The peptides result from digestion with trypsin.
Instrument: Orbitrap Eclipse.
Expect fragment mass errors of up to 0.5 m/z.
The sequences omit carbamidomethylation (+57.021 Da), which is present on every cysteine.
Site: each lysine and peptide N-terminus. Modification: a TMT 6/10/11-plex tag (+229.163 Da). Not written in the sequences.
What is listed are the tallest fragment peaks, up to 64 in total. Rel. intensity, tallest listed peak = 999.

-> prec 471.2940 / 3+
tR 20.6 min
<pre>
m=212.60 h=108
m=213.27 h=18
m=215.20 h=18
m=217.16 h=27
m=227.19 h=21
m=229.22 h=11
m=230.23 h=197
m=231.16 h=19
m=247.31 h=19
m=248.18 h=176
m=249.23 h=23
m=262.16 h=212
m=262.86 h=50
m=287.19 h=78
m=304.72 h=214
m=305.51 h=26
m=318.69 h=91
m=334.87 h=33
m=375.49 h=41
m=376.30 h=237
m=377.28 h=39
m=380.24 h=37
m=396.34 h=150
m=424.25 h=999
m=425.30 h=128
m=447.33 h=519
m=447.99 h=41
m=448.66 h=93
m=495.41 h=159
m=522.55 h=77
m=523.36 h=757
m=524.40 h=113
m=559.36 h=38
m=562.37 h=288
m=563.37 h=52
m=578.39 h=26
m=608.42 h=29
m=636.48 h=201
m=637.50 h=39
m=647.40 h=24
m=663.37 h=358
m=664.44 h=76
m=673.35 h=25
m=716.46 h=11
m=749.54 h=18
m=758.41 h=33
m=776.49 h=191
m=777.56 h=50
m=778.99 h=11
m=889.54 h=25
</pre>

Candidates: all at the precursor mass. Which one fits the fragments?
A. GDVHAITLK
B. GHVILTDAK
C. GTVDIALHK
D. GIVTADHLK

B, GHVILTDAK.

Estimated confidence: 99%
Ion assignments: 212.60 -> b2 2+, 262.16 -> b3 2+, 287.19 -> b1, 318.69 -> b4 2+, 375.49 -> b5 2+, 376.30 -> y1, 377.28 -> y1 isotope, 396.34 -> a2, 424.25 -> b2, 425.30 -> b2 isotope, 447.33 -> y2, 523.36 -> b3, 524.40 -> b3 isotope, 562.37 -> y3, 636.48 -> b4, 637.50 -> b4 isotope, 663.37 -> y4, 664.44 -> y4 isotope, 749.54 -> b5, 776.49 -> y5, 777.56 -> y5 isotope, 889.54 -> y6